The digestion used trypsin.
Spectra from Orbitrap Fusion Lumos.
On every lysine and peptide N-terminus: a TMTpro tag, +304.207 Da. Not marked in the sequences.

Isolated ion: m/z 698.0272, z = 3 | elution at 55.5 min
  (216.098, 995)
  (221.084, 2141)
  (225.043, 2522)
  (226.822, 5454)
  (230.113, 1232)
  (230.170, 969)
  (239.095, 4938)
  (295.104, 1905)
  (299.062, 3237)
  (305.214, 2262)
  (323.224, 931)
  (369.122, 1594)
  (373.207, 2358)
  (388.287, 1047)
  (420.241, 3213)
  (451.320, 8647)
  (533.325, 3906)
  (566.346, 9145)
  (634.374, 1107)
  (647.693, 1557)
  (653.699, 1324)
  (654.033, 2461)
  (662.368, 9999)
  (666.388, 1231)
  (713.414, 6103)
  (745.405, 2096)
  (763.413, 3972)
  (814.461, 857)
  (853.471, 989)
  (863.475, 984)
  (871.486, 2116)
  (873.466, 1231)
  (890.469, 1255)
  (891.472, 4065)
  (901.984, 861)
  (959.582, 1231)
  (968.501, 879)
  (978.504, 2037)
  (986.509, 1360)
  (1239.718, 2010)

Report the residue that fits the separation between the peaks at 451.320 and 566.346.
Measured gap 115.026 versus residue mass 115.027: a match to aspartate (D).

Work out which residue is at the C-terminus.
K = lysine.

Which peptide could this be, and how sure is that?
DLETQSQDGTFDK
Chance of being right: 99%

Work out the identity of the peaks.
451.320	y1 +K
566.346	y2 +D
713.414	y3 +F
814.461	y4 +T
871.486	y5 +G
986.509	y6 +D
420.241	b1 +D
533.325	b2 +L
662.368	b3 +E
763.413	b4 +T
891.472	b5 +Q
978.504	b6 +S
853.471	y5-18
968.501	y6-18
745.405	b4-18
873.466	b5-18
634.374	a3
863.475	a5
216.098	int QS
230.113	int TQ
305.214	cleaved tag

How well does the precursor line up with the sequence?
Error in ppm: -0.9 (calculated m/z 698.0279).

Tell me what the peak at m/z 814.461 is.
m/z 814.461 is identified as y4, representing the last 4 residues (TFDK), charge 1+.

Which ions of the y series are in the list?
y1, y2, y3, y4, y5 and y6.

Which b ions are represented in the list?
b1, b2, b3, b4, b5 and b6.